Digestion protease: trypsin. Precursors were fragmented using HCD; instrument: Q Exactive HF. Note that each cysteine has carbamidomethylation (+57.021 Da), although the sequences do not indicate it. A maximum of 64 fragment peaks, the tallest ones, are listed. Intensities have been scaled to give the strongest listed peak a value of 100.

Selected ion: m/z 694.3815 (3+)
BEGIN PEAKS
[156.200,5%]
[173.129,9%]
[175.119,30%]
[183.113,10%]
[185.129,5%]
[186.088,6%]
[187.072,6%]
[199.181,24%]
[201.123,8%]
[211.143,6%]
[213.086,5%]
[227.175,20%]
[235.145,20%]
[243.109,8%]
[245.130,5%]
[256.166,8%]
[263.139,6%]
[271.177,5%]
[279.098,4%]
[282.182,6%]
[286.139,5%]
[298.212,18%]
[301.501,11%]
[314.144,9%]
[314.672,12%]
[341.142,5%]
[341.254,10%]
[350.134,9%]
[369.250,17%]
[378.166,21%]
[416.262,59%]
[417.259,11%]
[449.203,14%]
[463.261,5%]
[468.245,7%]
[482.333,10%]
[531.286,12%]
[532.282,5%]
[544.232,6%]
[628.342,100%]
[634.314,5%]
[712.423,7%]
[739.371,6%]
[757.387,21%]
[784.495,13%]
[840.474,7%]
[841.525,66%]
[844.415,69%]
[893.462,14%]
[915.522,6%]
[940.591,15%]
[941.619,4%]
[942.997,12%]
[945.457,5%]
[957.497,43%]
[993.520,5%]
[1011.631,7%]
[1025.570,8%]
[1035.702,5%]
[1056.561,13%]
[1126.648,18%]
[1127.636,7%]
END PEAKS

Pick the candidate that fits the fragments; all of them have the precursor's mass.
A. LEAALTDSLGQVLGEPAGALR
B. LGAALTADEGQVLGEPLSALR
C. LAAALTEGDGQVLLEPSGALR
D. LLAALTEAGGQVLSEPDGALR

It is D, LLAALTEAGGQVLSEPDGALR.

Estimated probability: 99%
Fragment annotation:
628.342 → y6
844.415 → y8
416.262 → y4
957.497 → y9
175.119 → y1
199.181 → a2
757.387 → y7
227.175 → b2
298.212 → b3
369.250 → b4
1056.561 → y10
314.672 → y6++
531.286 → y5
482.333 → b5
183.113 → LS-H2O internal
341.254 → a4
173.129 → LS-CO internal
314.144 → AGGQ internal
1025.570 → b11
243.109 → GGQ internal
201.123 → LS internal
256.166 → LAA internal
840.474 → b9
712.423 → b7
186.088 → GQ internal
739.371 → y7-H2O
185.129 → LA internal
213.086 → PD internal
271.177 → y2-NH3
341.142 → PDGA internal
Apparently also in the isolation window: VYDAVGGAVLGLVR (2+, m/z 694.90): b2 263.139, b3 378.166, b4 449.203, y9 841.525, y10 940.591, y11 1011.631